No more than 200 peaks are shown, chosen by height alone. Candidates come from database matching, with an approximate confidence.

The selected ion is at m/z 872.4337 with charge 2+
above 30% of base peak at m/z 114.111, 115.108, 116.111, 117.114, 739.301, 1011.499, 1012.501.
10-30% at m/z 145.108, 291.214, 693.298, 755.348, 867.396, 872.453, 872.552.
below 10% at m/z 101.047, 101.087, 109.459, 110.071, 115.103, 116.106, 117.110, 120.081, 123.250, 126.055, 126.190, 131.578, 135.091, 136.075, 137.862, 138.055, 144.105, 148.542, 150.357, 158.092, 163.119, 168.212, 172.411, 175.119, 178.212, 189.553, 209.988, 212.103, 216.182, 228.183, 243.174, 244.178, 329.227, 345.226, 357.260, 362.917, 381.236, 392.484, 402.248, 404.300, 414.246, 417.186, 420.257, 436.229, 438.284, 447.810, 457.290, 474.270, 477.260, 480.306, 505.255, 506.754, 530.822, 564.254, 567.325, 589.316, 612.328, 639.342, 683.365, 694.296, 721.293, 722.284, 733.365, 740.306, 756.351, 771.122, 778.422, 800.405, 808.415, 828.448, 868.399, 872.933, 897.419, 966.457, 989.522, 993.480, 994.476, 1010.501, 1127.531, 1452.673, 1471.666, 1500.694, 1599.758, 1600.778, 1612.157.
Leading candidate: [iTRAQ4plex]-VTC[Carbamidomethyl]IDPNPNFEK[iTRAQ4plex] plus a sodium ion in place of a proton (+21.982 Da), site not determined
Confidence: highly likely, 90%
Marked peaks:
114.111 → reporter
115.103 → reporter
115.108 → reporter
116.106 → reporter
116.111 → reporter
117.110 → reporter
117.114 → reporter
120.081 → imm(F)
145.108 → whole tag
216.182 → a1
244.178 → b1
291.214 → y1
345.226 → b2
402.248 → y2-H2O
420.257 → y2
477.260 → a3
505.255 → b3
567.325 → y3
755.348 → b5
756.351 → b5 iso1
778.422 → y5
966.457 → b7
989.522 → y7
1500.694 → y11

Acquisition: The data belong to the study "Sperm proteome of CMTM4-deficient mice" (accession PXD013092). Sampled organism(s): Mus musculus. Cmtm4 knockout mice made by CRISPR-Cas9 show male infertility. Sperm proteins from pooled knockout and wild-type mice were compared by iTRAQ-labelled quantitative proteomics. Sample conditions: material: sperm; itraq mix: Cmtm4 knockout and wild type. enzyme=trypsin. Acquired on Q Exactive.